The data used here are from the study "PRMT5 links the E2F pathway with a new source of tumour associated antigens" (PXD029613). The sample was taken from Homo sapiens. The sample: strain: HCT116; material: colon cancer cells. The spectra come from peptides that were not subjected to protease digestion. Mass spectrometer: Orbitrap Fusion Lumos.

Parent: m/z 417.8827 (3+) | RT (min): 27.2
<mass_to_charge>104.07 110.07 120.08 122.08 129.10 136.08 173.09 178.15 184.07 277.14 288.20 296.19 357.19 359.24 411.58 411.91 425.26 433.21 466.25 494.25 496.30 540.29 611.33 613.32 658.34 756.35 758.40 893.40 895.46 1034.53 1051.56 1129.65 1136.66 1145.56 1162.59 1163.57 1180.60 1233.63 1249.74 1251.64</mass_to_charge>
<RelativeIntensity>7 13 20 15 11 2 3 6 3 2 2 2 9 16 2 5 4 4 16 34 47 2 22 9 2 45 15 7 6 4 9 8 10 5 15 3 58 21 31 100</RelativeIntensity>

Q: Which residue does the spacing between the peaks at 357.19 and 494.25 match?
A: The gap equals 137.06 and corresponds to histidine (H), which has a residue mass of 137.06.

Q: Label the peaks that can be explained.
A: 110.07: immonium H | 120.08: immonium F | 173.09: a2 | 357.19: b3 | 359.24: y3 | 466.25: a4 | 494.25: b4 | 496.30: y4 | 611.33: y5 | 756.35: b6 | 758.40: y6 | 893.40: b7 | 895.46: y7 | 1034.53: y8-NH3 | 1051.56: y8 | 1145.56: b9-NH3 | 1162.59: b9 | 1163.57: y9-NH3 | 1180.60: y9 | 1251.64: parent

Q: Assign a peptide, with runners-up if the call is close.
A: {"AERHFDHLRA": "99%"}

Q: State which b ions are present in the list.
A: b3, b4, b6, b7 and b9.

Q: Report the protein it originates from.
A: B-cell lymphoma/leukemia 10 (BCL10, O95999), residues 34 to 43.

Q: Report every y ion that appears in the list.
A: y3, y4, y5, y6, y7, y8 and y9.

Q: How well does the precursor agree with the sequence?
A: The m/z calculates to 417.8829, so the error is -0.5 ppm.